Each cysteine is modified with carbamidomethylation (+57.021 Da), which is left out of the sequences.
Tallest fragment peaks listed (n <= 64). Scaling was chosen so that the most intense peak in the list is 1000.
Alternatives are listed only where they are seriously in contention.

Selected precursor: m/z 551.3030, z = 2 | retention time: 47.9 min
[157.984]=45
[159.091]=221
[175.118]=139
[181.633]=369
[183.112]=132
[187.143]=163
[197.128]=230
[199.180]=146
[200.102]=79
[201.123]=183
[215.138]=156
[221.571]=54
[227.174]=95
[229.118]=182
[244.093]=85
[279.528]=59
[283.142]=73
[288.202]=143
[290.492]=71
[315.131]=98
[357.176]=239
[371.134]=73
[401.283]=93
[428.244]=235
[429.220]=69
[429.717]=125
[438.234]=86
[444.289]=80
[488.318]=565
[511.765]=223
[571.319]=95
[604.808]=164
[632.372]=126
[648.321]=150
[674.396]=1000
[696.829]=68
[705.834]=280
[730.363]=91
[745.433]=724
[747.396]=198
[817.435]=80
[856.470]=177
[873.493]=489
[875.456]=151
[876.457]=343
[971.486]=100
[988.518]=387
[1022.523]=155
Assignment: LDQAWSLLR
Match confidence: near certain
Formula: C50H80N14O14
Error: -5.8 ppm
Explained intensity: 58%
Backbone bonds with an ion: 8 of 8
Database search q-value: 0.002
Source protein: V-type proton ATPase subunit B (VMA2, P16140)
Residues: 458-466
Neutral mass: 1100.591 Da
Specificity: one end was not made by the enzyme
Order not shown by the fragments: none
Ions assigned: {"imm. W": 159.09, "y1": 175.12, "LL-CO internal": 199.18, "QA internal": 200.10, "a2": 201.12, "LL internal": 227.17, "b2": 229.12, "DQ internal": 244.09, "y2": 288.20, "DQA internal": 315.13, "b3": 357.18, "y3": 401.28, "y7-H2O^2": 428.24, "y4": 488.32, "y5": 674.40, "y6": 745.43, "y7-NH3": 856.47, "y7": 873.49, "y8-NH3": 971.49, "y8": 988.52}

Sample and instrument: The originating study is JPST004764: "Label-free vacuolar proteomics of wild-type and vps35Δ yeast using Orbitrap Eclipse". The sample derives from Saccharomyces cerevisiae. Experimental condition: strain: BY4741; material: isolated vacuoles; genotype: wild type; time: stationary phase. Proteolysis: trypsin. Mass spectrometer Orbitrap Eclipse, fragmentation HCD.